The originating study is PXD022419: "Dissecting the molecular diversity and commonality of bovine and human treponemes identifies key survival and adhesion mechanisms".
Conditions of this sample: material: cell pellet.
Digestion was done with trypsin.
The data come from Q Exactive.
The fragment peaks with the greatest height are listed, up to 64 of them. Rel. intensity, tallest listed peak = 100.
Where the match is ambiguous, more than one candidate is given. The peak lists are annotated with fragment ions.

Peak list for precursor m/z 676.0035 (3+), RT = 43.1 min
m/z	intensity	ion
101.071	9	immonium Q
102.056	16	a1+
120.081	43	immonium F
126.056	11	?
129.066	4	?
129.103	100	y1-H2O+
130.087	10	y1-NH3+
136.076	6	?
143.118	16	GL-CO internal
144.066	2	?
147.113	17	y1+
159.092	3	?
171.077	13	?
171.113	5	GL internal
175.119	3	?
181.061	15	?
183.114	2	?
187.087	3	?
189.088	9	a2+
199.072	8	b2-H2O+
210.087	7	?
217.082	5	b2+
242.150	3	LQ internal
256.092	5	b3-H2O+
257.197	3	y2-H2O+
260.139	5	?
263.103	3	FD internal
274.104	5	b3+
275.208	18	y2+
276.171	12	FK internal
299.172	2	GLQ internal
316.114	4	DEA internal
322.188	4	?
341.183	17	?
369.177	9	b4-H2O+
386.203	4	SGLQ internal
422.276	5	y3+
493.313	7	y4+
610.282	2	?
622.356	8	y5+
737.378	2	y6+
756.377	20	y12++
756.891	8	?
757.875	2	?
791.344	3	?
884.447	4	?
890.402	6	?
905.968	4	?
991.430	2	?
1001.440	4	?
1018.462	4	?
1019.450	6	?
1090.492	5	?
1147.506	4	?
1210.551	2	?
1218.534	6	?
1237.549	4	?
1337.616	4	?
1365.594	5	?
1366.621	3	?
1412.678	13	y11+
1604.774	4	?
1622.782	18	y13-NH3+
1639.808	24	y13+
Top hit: ESGLQVNREEFDEAFKK - firm
Formula: C88H136N24O31
Theoretical neutral mass: 2024.9803 Da
Precursor error: +4.1 ppm
Share of listed intensity explained: 69%
Backbone bonds with an ion: 11 of 16
Observed mass: 2024.989 Da